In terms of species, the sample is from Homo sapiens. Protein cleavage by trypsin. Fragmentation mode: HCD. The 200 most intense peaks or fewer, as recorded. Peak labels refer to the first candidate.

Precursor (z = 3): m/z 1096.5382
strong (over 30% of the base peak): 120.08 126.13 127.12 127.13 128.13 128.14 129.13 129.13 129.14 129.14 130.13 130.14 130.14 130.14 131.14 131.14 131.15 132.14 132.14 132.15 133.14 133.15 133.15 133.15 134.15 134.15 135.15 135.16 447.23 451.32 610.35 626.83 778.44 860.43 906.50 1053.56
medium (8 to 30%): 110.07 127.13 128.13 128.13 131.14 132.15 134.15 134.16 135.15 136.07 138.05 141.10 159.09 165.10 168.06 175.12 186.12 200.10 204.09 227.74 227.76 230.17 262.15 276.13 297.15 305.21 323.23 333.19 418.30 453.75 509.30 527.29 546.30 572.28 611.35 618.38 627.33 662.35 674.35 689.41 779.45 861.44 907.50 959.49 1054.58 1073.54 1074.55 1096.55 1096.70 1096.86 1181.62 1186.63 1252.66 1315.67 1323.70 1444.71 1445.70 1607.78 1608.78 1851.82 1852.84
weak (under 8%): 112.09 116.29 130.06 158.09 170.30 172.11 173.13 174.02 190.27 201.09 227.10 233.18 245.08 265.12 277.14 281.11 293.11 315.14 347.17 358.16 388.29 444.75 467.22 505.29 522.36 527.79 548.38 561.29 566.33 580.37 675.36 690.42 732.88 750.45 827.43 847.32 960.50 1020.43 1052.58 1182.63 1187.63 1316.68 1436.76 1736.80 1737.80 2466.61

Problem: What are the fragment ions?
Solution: R-NH3 immonium at 112.09 | F immonium at 120.08 | reporter ion at 126.13 | reporter ion at 127.12 | reporter ion at 127.13 | reporter ion at 127.13 | reporter ion at 128.13 | reporter ion at 128.13 | reporter ion at 128.13 | reporter ion at 128.14 | reporter ion at 129.13 | reporter ion at 129.13 | reporter ion at 129.14 | reporter ion at 129.14 | reporter ion at 130.13 | reporter ion at 130.14 | reporter ion at 130.14 | reporter ion at 130.14 | reporter ion at 131.14 | reporter ion at 131.14 | reporter ion at 131.14 | reporter ion at 131.15 | reporter ion at 132.14 | reporter ion at 132.14 | reporter ion at 132.15 | reporter ion at 132.15 | reporter ion at 133.14 | reporter ion at 133.15 | reporter ion at 133.15 | reporter ion at 133.15 | reporter ion at 134.15 | reporter ion at 134.15 | reporter ion at 134.15 | reporter ion at 134.16 | reporter ion at 135.15 | reporter ion at 135.15 | reporter ion at 135.16 | Y immonium at 136.07 | y1-NH3 at 158.09 | W immonium at 159.09 | int. AQ-CO at 172.11 | y1 at 175.12 | int. AQ at 200.10 | int. DE at 245.08 | y2 at 262.15 | int. EY-CO at 265.12 | int. QF at 276.13 | int. QF+i at 277.14 | int. EY at 293.11 | int. PAQ at 297.15 | whole tag at 305.21 | int. WQ at 315.14 | y3 at 333.19 | int. AQF at 347.17 | int. LDE at 358.16 | y4 at 447.23 | b2 at 509.30 | y5 at 546.30 | int. PAQFQ at 572.28 | b3 at 610.35 | b3+i at 611.35 | y6 at 674.35 | y6+i at 675.36 | b5 at 778.44 | b5+i at 779.45 | y7 at 860.43 | y7+i at 861.44 | b6 at 906.50 | b6+i at 907.50 | y8 at 959.49 | y8+i at 960.50 | b7 at 1053.56 | b7+i at 1054.58 | y9 at 1073.54 | y9+i at 1074.55 | b8 at 1181.62 | b8+i at 1182.63 | y10 at 1186.63 | y10+i at 1187.63 | b9 at 1252.66 | y11 at 1315.67 | y11+i at 1316.68 | b10 at 1323.70 | y12 at 1444.71 | y12+i at 1445.70 | y13 at 1607.78 | y13+i at 1608.78 | y14 at 1736.80 | y14+i at 1737.80

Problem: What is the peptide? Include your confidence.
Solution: (+304.21)-GFTPAQFQAALDEYEELNVWQVNASR
Reliability: 90%